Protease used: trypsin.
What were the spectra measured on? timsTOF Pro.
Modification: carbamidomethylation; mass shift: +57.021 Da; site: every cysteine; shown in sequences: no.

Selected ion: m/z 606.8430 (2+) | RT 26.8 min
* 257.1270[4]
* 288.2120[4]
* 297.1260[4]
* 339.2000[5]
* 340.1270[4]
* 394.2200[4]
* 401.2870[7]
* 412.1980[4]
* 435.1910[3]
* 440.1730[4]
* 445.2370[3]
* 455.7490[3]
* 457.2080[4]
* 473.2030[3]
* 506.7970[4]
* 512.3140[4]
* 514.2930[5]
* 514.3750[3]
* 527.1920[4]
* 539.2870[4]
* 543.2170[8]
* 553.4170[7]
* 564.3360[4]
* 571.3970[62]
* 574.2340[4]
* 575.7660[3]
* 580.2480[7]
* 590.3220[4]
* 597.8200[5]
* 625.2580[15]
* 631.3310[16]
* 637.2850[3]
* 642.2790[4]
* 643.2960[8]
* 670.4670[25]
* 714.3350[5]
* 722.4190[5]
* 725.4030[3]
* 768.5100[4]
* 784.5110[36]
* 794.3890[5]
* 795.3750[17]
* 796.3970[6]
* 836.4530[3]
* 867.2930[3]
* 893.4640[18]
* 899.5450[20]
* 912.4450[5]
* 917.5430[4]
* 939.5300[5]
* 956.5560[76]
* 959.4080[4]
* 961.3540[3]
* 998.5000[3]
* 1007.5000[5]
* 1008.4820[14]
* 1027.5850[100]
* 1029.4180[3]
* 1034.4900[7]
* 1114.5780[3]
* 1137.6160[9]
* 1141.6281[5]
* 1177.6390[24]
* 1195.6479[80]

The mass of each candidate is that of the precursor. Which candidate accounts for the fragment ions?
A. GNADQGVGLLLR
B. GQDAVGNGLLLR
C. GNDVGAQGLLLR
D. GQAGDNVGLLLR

Candidate D: GQAGDNVGLLLR.

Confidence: near certain, 99%
Fragment annotation:
1027.5850 → y10+
956.5560 → y9+
571.3970 → y5+
784.5110 → y7+
670.4670 → y6+
899.5450 → y8+
795.3750 → b9-NH3+
625.2580 → b7-NH3+
1137.6160 → y11-H2O+
543.2170 → b6+
401.2870 → y3+
939.5300 → y9-NH3+
514.2930 → y10++
794.3890 → b9-H2O+
297.1260 → b4-NH3+
642.2790 → b7+
257.1270 → b3+
514.3750 → y4+